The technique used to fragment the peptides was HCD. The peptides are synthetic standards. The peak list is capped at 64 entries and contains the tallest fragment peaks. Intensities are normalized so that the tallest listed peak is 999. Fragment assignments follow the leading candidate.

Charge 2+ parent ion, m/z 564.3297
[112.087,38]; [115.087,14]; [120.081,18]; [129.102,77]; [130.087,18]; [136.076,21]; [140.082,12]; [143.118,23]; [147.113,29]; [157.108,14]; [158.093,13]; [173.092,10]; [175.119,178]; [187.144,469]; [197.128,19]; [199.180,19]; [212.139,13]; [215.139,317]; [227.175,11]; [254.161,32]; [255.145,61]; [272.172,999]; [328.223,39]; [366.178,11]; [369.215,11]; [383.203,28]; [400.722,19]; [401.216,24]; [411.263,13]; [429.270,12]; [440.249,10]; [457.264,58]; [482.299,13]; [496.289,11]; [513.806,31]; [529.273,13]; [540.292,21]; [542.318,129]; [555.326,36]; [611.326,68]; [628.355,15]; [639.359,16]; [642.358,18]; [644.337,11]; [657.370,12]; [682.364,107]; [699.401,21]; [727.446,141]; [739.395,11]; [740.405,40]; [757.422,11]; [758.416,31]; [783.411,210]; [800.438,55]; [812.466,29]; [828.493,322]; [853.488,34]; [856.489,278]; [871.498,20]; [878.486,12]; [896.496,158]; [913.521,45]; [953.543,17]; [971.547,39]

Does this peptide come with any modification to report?
None to report.

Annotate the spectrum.
112.087 (immonium R-NH3) | 157.108 (y_1-H2O) | 158.093 (y_1-NH3) | 173.092 (internal TA) | 175.119 (y_1) | 187.144 (a_2) | 197.128 (b_2-H2O) | 199.180 (internal LL-CO) | 215.139 (b_2) | 227.175 (internal LL) | 254.161 (y_2-H2O) | 255.145 (y_2-NH3) | 272.172 (y_2) | 328.223 (b_3) | 383.203 (y_3-H2O) | 400.722 (y_7 2+) | 401.216 (y_3) | 411.263 (b_4-H2O) | 429.270 (b_4) | 457.264 (y_8 2+) | 482.299 (b_5-H2O) | 513.806 (y_9 2+) | 540.292 (y_4-NH3) | 555.326 (prec-H2O 2+) | 611.326 (y_5-NH3) | 628.355 (y_5) | 682.364 (y_6-NH3) | 727.446 (b_7) | 783.411 (y_7-NH3) | 800.438 (y_7) | 828.493 (a_8) | 856.489 (b_8) | 896.496 (y_8-NH3) | 913.521 (y_8) | 953.543 (b_9)

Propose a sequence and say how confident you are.
- TLLTAAREPR - very high